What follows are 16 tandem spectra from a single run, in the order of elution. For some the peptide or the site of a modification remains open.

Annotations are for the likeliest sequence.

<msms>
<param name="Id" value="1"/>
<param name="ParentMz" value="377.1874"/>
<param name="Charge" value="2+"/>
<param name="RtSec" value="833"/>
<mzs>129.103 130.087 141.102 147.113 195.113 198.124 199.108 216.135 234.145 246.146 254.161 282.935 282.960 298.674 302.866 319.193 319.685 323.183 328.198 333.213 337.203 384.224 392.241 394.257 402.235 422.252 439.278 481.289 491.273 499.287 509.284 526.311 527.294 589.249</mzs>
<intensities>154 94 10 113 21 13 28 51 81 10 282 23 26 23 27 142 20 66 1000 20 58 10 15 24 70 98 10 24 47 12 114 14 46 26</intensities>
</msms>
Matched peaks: none
Top candidate: not identified

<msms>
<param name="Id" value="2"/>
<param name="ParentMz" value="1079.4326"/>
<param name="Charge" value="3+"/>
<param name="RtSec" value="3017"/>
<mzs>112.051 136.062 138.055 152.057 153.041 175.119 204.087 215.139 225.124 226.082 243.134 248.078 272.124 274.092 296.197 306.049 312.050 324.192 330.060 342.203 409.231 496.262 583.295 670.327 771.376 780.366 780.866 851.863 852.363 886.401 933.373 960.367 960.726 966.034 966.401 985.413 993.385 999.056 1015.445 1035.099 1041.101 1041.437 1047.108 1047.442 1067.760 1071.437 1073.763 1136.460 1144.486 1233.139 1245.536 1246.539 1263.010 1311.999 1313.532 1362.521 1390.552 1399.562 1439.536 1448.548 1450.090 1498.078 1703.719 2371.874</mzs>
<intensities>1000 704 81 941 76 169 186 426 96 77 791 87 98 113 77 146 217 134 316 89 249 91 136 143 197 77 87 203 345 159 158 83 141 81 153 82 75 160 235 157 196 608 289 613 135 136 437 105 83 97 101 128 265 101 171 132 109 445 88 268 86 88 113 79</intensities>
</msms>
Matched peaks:
* 175.119 = y1 +R
* 409.231 = y3 +PH
* 496.262 = y4 +S
* 583.295 = y5 +S
* 670.327 = y6 +S
* 771.376 = y7 +T
* 886.401 = y8 +D
* 1015.445 = y9 +E
* 1144.486 = y10 +E
* 1245.536 = y11 +T
* 851.863 = y16++
* 243.134 = b2 +EL
* 342.203 = b3 +V
* 1439.536 = y27-NH3++
* 225.124 = b2-H2O
* 324.192 = b3-H2O
* 215.139 = a2
* 1073.763 = precursor-NH3+++
* 272.124 = int(VGD)
* 852.363 = y16++ M+1
* 1246.539 = y11 M+1
Top candidate: ELVGDTGS(ph)QEGDHEPSGSETEEDTSSSPHR
Conf.: 45%
Other contenders: ELVGDT(ph)GSQEGDHEPSGSETEEDTSSSPHR, probability 40%

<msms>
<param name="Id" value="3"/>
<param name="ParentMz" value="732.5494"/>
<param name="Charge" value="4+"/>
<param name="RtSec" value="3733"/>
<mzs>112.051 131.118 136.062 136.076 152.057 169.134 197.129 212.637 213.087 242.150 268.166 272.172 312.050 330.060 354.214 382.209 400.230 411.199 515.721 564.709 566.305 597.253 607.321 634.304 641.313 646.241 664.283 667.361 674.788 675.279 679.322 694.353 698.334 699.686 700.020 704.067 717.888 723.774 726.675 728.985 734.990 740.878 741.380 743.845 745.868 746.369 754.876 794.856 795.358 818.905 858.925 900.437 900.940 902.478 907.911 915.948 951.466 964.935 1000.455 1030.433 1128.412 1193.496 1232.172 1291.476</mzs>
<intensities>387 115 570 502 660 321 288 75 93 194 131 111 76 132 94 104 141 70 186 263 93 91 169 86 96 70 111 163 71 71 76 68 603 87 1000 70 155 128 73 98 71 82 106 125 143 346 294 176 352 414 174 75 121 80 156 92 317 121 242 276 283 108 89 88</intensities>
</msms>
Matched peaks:
* 272.172 = y2 +PR
* 679.322 = y12++
* 743.845 = y13++ +E
* 242.150 = b2 +LQ
* 1193.496 = y22-H3PO4++
* 1030.433 = b20-H3PO4++
Top candidate: LQDSS(ph)DPDTGSEEEGSSRLSPPHS(ph)PR
Conf.: 10%
Other contenders: LQDSS(ph)DPDTGSEEEGSSRLS(ph)PPHSPR, probability 10%; LQDSSDPDTGS(ph)EEEGSSRLSPPHS(ph)PR, probability 5%; LQDSSDPDTGS(ph)EEEGSSRLS(ph)PPHSPR, probability 5%

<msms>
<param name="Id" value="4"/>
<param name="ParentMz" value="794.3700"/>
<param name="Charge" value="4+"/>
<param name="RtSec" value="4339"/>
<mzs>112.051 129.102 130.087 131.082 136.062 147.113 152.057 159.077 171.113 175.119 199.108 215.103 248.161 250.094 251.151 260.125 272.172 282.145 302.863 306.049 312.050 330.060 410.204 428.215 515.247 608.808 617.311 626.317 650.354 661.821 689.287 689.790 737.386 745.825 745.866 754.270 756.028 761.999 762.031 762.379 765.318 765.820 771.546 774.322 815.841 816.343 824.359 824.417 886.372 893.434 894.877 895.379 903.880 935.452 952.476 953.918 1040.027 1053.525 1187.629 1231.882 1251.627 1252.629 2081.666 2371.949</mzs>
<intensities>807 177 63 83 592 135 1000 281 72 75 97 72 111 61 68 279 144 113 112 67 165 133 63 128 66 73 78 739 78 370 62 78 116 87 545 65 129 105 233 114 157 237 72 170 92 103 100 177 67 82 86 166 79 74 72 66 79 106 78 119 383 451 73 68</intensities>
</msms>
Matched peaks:
* 147.113 = y1 +K
* 248.161 = y2 +T
* 650.354 = y6
* 737.386 = y7 +S
* 824.417 = y8 +S
* 952.476 = y9 +Q
* 1053.525 = y10 +T
* 1251.627 = y12 +PT
* 626.317 = y12++
* 159.077 = b2 +SA
* 260.125 = b3 +T
* 428.215 = b5 +PA
* 129.102 = y1-H2O
* 130.087 = y1-NH3
* 935.452 = y9-NH3
* 1187.629 = y12-CH4SO
* 617.311 = y12-H2O++
* 410.204 = b5-H2O
* 903.880 = b18-H2O++
* 131.082 = a2
* 515.247 = int(PTTQS)
* 1252.629 = y12 M+1
Top candidate: SATPATDGRAT(ph)PATEESTVPTTQSSAM(ox)LATK
Conf.: 70%
Other contenders: SATPATDGRATPATEES(ph)TVPTTQSSAM(ox)LATK, probability 10%; SATPATDGRATPAT(ph)EESTVPTTQSSAM(ox)LATK, probability 5%

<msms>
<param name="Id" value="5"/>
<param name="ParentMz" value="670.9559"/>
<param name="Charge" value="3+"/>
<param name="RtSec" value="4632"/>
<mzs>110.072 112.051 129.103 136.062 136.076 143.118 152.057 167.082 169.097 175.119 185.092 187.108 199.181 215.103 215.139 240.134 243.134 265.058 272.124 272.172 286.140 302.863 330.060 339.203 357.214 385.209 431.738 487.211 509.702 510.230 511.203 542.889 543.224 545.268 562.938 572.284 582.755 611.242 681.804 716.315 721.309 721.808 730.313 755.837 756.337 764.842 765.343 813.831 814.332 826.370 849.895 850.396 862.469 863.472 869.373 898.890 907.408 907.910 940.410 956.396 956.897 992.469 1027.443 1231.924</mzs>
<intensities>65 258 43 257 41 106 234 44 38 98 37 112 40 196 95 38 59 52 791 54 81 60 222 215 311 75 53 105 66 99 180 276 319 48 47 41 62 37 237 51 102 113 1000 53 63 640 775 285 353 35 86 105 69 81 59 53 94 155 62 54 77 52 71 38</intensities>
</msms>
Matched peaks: none
Top candidate: no confident match

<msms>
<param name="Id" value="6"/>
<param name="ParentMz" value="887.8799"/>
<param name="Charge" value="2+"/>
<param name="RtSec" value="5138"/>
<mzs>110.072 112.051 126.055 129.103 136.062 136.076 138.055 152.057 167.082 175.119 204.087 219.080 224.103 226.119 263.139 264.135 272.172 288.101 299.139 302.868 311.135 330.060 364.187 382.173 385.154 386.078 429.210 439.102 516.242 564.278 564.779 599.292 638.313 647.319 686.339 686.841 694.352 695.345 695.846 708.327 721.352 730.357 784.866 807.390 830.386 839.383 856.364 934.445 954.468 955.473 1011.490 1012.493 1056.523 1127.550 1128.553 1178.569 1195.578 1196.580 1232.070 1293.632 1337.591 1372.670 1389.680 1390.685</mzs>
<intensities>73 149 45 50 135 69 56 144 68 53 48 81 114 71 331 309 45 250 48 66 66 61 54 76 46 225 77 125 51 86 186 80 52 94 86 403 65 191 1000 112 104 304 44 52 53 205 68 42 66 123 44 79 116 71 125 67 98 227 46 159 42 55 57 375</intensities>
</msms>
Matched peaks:
* 175.119 = y1 +R
* 638.313 = y11++
* 1389.680 = y12 +N
* 695.345 = y12++
* 219.080 = b2 +M(ox)A
* 386.078 = b3 +S(ph)
* 686.339 = y12-H2O++
* 288.101 = b3-H3PO4
* 110.072 = imm H
Top candidate: M(ox)AS(ph)NHKSSAARPVS(ph)R
Conf.: 25%
Other contenders: M(ox)AS(ph)NHKS(ph)SAARPVSR, probability 15%; M(ox)AS(ph)NHKSS(ph)AARPVSR, probability 15%

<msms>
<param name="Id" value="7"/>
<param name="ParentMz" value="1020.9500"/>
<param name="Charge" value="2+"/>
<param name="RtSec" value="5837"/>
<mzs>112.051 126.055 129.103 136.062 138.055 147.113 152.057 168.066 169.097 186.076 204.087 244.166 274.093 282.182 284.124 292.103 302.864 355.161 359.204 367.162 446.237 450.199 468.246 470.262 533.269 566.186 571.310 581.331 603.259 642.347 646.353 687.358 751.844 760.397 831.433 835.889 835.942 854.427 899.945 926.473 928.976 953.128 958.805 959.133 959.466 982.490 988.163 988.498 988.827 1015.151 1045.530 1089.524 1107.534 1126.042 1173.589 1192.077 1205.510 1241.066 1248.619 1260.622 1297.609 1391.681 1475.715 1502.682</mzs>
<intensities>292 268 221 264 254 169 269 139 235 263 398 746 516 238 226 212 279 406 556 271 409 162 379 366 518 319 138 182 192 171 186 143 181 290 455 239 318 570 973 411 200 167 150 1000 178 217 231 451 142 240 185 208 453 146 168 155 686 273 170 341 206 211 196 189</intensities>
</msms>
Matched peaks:
* 359.204 = y3 +PSR
* 446.237 = y4 +S
* 533.269 = y5 +S
* 646.353 = y6 +L
* 760.397 = y7 +N
* 831.433 = y8 +A
* 1045.530 = y10 +DV
* 1173.589 = y11 +Q
* 1260.622 = y12 +S
* 1475.715 = y14 +SQ
* 566.186 = b5
* 367.162 = b4-H3PO4
Top candidate: (pyro)-QSS(ph)VTSQSQDVANLSSPSR
Conf.: 50%
Other contenders: (pyro)-QSSVT(ph)SQSQDVANLSSPSR, probability 25%; (pyro)-QS(ph)SVTSQSQDVANLSSPSR, probability 20%

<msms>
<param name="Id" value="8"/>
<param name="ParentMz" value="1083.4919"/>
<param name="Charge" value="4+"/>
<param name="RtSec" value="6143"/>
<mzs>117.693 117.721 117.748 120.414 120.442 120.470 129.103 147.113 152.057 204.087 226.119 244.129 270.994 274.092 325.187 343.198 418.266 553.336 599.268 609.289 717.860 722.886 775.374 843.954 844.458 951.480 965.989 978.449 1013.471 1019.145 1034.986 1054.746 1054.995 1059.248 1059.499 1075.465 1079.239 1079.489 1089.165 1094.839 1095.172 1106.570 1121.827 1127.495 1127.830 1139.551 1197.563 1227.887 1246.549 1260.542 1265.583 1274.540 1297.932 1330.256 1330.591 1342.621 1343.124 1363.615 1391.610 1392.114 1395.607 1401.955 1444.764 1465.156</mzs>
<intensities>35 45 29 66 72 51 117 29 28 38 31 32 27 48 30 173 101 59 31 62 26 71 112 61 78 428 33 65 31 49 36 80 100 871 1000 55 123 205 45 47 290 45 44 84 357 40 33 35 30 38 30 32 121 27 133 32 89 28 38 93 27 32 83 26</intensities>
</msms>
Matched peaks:
* 147.113 = y1 +K
* 418.266 = y4 +GTI
* 1106.570 = y11
* 1444.764 = y14 +PLQ
* 722.886 = y14++
* 843.954 = y16++ +NK
* 965.989 = y18++ +ED
* 1391.610 = y25++
* 1127.495 = y30+++
* 1330.256 = y36+++
* 244.129 = b2 +KD
* 343.198 = b3 +V
* 553.336 = b5 +PL
* 951.480 = b9
* 717.860 = b13++
* 775.374 = b14++ +D
* 978.449 = b18++
* 1395.607 = b38+++
* 129.103 = y1-H2O
* 1139.551 = y21-H3PO4++
* 1342.621 = y25-H3PO4++
* 226.119 = b2-H2O
* 325.187 = b3-H2O
* 1079.239 = precursor-NH3++++
* 599.268 = int(PKEED)
* 609.289 = int(PLGPED)
* 844.458 = y16++ M+1
* 1079.489 = precursor-NH3++++ M+1
* 1343.124 = y25-H3PO4++ M+1
* 1392.114 = y25++ M+1
Top candidate: KDVPLGPEDPKEEDGSFDYS(ph)DEDNKPLQGSQTSLDGTIK
Conf.: 65%
Other contenders: KDVPLGPEDPKEEDGSFDY(ph)SDEDNKPLQGSQTSLDGTIK, probability 20%

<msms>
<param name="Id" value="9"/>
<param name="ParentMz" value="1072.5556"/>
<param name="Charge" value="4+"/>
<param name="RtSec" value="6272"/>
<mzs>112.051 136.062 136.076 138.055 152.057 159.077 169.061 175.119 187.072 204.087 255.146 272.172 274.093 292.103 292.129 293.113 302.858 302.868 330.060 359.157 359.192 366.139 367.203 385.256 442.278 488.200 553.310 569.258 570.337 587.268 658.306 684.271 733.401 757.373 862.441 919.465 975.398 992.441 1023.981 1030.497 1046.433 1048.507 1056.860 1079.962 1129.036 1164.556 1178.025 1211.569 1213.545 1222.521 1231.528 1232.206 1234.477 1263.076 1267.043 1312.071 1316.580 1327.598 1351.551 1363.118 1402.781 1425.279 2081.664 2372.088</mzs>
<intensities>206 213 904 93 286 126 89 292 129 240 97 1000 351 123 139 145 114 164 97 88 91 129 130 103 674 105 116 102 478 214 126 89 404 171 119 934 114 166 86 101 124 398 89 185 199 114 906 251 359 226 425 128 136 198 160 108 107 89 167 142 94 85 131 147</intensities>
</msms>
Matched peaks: none
Top candidate: not identified

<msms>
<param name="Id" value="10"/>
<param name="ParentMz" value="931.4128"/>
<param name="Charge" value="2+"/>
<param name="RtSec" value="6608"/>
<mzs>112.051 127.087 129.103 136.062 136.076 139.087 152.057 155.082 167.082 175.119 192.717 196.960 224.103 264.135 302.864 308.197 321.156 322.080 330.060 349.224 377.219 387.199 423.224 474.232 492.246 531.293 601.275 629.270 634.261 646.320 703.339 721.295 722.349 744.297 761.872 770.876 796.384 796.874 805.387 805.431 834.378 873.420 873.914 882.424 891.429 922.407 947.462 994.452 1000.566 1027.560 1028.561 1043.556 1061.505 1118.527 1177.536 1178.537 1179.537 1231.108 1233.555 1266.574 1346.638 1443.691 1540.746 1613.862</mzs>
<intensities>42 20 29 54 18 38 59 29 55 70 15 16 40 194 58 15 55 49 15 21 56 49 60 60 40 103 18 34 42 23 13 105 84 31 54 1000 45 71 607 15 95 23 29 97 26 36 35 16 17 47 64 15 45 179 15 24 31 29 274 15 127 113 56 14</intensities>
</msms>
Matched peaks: none
Top candidate: no confident match

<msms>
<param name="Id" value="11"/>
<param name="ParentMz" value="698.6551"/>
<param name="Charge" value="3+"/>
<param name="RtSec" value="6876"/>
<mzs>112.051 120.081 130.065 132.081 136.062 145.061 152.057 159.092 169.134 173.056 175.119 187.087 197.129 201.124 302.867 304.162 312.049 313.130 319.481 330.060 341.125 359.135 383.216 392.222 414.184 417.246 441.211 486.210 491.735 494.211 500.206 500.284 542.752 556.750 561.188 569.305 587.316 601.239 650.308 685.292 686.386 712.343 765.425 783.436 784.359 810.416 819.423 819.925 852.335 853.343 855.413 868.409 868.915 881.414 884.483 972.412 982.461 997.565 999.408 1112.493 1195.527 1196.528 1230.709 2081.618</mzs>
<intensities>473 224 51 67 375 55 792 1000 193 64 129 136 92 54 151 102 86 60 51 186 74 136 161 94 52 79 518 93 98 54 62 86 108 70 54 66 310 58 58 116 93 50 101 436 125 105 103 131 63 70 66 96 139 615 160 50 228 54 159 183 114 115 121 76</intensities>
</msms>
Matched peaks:
* 175.119 = y1 +R
* 304.162 = y2 +E
* 417.246 = y3 +L
* 685.292 = y5 +ST(ph)
* 784.359 = y6 +V
* 881.414 = y7 +P
* 441.211 = y7++
* 982.461 = y8 +T
* 491.735 = y8++
* 868.409 = y14++
* 173.056 = b2 +DG
* 359.135 = b3 +W
* 601.239 = b5 +NQ
* 852.335 = b7 +NH
* 999.408 = b8 +F
* 500.206 = b8++
* 1112.493 = b9 +I
* 556.750 = b9++
* 500.284 = y4-H3PO4
* 587.316 = y5-H3PO4
* 686.386 = y6-H3PO4
* 783.436 = y7-H3PO4
* 392.222 = y7-H3PO4++
* 884.483 = y8-H3PO4
* 997.565 = y9-H3PO4
* 819.423 = y14-H3PO4++
* 341.125 = b3-H2O
* 1195.527 = b10-H2O
* 145.061 = a2
* 169.134 = int(PV-CO)
* 197.129 = int(PV)
* 486.210 = int(GWNQ)
* 494.211 = int(NQNH)
* 120.081 = imm F
* 159.092 = imm W
* 819.925 = y14-H3PO4++ M+1
* 868.915 = y14++ M+1
* 1196.528 = b10-H2O M+1
Top candidate: DGWNQNHFITPVST(ph)LER
Conf.: 85%
Other contenders: DGWNQNHFITPVS(ph)TLER, probability 15%
Modifications: phosphorylation on T14

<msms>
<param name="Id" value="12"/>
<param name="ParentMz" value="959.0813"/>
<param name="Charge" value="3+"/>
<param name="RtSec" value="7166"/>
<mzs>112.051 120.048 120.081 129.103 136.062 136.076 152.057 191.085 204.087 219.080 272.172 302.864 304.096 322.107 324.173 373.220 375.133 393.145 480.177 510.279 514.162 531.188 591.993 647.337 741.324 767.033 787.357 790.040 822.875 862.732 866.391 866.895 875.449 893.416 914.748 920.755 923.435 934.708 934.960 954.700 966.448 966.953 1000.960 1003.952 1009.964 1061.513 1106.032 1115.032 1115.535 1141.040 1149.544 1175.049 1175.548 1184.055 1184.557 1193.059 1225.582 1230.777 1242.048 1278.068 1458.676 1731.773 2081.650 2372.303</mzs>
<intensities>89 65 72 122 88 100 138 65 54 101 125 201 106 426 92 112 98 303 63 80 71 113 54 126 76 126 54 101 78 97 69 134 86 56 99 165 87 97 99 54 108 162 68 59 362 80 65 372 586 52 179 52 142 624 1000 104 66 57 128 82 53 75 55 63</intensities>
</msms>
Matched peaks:
* 272.172 = y2 +PR
* 373.220 = y3 +T
* 510.279 = y4 +H
* 647.337 = y5 +H
* 324.173 = y5++
* 875.449 = y7 +ID
* 1061.513 = y9 +AD
* 1458.676 = y12 +SFY
* 787.357 = y13++ +D
* 822.875 = y14++ +A
* 1731.773 = y15 +S
* 866.391 = y15++
* 966.448 = y17++ +SI
* 1009.964 = y18++ +S
* 1115.032 = y20++ +PI
* 1242.048 = y22++ +SS(ph)
* 322.107 = b3 +SSM(ox)
* 393.145 = b4 +A
* 480.177 = b5 +S
* 1000.960 = y18-H2O++
* 1106.032 = y20-H2O++
* 1149.544 = y21-H3PO4++
* 1193.059 = y22-H3PO4++
* 304.096 = b3-H2O
* 375.133 = b4-H2O
* 191.085 = int(M(ox)A-CO)
* 219.080 = int(M(ox)A)
* 120.081 = imm F
* 136.076 = imm Y
* 866.895 = y15++ M+1
* 966.953 = y17++ M+1
* 1115.535 = y20++ M+1
Top candidate: SSM(ox)ASS(ph)PISSISADSFYADIDHHTPR
Conf.: 95%
Modifications: oxidation on M3 and phosphorylation on S6

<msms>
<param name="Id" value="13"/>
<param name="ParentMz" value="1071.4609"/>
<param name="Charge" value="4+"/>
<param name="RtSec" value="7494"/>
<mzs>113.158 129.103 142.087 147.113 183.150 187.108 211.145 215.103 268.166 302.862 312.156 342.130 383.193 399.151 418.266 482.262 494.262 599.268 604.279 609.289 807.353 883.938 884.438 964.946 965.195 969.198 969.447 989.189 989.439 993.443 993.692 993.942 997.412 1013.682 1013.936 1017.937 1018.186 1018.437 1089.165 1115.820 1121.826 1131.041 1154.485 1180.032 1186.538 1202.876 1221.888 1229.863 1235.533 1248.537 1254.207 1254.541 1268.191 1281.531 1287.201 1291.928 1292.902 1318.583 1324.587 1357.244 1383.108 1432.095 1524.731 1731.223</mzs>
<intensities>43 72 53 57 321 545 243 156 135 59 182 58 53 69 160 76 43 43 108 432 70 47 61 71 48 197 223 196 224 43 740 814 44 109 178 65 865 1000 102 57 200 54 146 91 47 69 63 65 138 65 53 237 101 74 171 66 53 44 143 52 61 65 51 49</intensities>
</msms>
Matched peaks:
* 147.113 = y1 +K
* 418.266 = y4 +GTI
* 1186.538 = y11
* 1524.731 = y14 +PLQ
* 883.938 = y16++ +NK
* 1017.937 = y36++++
* 215.103 = b2 +DV
* 312.156 = b3 +P
* 482.262 = b5 +LG
* 129.103 = y1-H2O
* 1180.032 = y21-NH3++
* 187.108 = a2
* 884.438 = y16++ M+1
Top candidate: DVPLGPEDPKEEDGS(ph)FDYSDEDNKPLQGSQTS(ph)LDGTIK
Conf.: 15%
Other contenders: DVPLGPEDPKEEDGSFDYS(ph)DEDNKPLQGSQTS(ph)LDGTIK, probability 15%; DVPLGPEDPKEEDGS(ph)FDYSDEDNKPLQGSQT(ph)SLDGTIK, probability 5%; DVPLGPEDPKEEDGSFDYS(ph)DEDNKPLQGSQT(ph)SLDGTIK, probability 5%

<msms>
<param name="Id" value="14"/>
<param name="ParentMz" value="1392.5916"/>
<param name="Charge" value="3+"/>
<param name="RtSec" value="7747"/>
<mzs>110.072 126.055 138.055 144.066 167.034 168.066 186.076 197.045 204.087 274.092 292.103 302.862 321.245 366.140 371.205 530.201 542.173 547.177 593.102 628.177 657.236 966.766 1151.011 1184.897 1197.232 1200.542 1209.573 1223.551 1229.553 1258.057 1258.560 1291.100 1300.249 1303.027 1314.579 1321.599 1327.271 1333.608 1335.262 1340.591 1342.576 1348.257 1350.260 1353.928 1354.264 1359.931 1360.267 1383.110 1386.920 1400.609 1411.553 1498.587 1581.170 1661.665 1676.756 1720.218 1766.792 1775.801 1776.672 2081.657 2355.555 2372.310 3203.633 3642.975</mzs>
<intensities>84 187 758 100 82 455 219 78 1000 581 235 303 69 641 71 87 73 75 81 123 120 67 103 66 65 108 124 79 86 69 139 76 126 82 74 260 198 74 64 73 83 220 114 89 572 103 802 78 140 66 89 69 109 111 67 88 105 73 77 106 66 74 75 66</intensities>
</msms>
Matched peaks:
* 371.205 = y3 +SHK
* 1411.553 = y12
* 1498.587 = y13 +S
* 1661.665 = y14 +Y
* 1776.672 = y15 +D
* 628.177 = b5
* 1151.011 = b22++
* 1200.542 = b23++ +V
* 1258.057 = b24++ +D
* 1383.110 = b26++ +YS
* 1400.609 = y13-H3PO4
* 530.201 = b5-H3PO4
* 1359.931 = precursor-H3PO4+++
* 1386.920 = precursor-NH3+++
* 110.072 = imm H
* 1258.560 = b24++ M+1
Top candidate: (pyro)-QS(ph)PDHPTVGAGVLHITENGPTEVDYSPSDMQDS(ph)SLSHK
Conf.: 30%
Other contenders: (pyro)-QS(ph)PDHPTVGAGVLHITENGPTEVDYSPSDMQDSS(ph)LSHK, probability 25%; (pyro)-QS(ph)PDHPTVGAGVLHITENGPTEVDYSPS(ph)DMQDSSLSHK, probability 5%

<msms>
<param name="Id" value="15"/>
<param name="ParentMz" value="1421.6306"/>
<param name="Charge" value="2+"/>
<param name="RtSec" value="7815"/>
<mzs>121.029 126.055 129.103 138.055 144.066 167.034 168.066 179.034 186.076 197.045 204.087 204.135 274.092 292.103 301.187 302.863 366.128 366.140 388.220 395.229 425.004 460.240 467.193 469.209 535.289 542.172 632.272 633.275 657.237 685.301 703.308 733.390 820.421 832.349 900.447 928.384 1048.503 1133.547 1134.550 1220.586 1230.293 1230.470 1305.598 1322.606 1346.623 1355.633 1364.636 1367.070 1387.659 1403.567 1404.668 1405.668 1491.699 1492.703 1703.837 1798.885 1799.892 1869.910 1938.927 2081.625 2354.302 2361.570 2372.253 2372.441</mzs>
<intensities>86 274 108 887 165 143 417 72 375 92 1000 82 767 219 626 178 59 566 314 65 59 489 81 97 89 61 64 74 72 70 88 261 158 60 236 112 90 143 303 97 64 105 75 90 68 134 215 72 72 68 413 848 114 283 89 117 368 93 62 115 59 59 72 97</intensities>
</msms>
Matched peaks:
* 204.135 = y2 +GK
* 301.187 = y3 +P
* 388.220 = y4 +S
* 535.289 = y5 +F
* 733.390 = y7 +PT
* 820.421 = y8 +S
* 1133.547 = y11 +PSE
* 1220.586 = y12 +S
* 1404.668 = y14 +PS
* 1491.699 = y15 +S
* 1798.885 = y18 +PPL
* 632.272 = b5
* 703.308 = b6 +A
* 129.103 = y1-H2O
* 467.193 = b4-H2O
* 685.301 = b6-H2O
* 395.229 = int(PPLS)
* 469.209 = int(SYFA)
Top candidate: AYSYFASSS(ph)PPLSPSSPSESPTFSPGK
Conf.: 60%
Other contenders: AYSYFASS(ph)SPPLSPSSPSESPTFSPGK, probability 25%; AYSYFAS(ph)SSPPLSPSSPSESPTFSPGK, probability 10%

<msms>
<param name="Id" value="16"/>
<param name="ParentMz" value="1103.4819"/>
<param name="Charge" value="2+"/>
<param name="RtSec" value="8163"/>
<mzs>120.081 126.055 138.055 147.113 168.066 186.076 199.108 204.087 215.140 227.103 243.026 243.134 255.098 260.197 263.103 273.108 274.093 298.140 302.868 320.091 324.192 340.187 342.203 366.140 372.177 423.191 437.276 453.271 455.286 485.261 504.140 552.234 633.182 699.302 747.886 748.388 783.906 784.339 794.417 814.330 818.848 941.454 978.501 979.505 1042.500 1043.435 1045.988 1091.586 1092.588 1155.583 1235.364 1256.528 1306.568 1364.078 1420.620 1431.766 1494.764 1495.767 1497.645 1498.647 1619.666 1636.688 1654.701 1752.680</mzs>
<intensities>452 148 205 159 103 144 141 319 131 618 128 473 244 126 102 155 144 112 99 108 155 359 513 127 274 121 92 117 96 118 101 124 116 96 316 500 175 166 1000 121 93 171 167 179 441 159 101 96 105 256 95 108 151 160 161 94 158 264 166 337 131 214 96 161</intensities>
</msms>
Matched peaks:
* 147.113 = y1 +K
* 423.191 = y3 +EM(ox)
* 552.234 = y4 +E
* 699.302 = y5 +F
* 814.330 = y6 +D
* 1043.435 = y8 +TQ
* 1497.645 = y12
* 243.134 = b2 +EL
* 342.203 = b3 +V
* 455.286 = b4 +L
* 324.192 = b3-H2O
* 437.276 = b4-H2O
* 215.140 = a2
* 120.081 = imm F
Top candidate: ELVLSS(ph)PEDLTQDFEEM(ox)K
Conf.: 65%
Other contenders: ELVLS(ph)SPEDLTQDFEEM(ox)K, probability 30%

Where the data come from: Species of origin: Homo sapiens. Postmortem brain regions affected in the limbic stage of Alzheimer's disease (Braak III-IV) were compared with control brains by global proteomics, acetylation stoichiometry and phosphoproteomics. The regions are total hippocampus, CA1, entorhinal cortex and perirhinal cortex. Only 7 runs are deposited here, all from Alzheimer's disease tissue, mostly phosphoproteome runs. Cryostat sections lysed in SDS/DTT, alkylated, ethanol precipitated; lysines chemically acetylated with NAS-d3 for global/acetylome, or Fe(III)-IMAC phosphopeptide enrichment; tryptic digestion; nanoLC C18 on Q Exactive HF-X, top20 or top15 DDA. Conditions of this sample: material: brain tissue, entorhinal cortex; clinical group: Alzheimer's disease (Braak stage III-IV); extract: Fe(III)-IMAC phosphopeptide enrichment. The digest was prepared with trypsin. How were the ions fragmented? By HCD.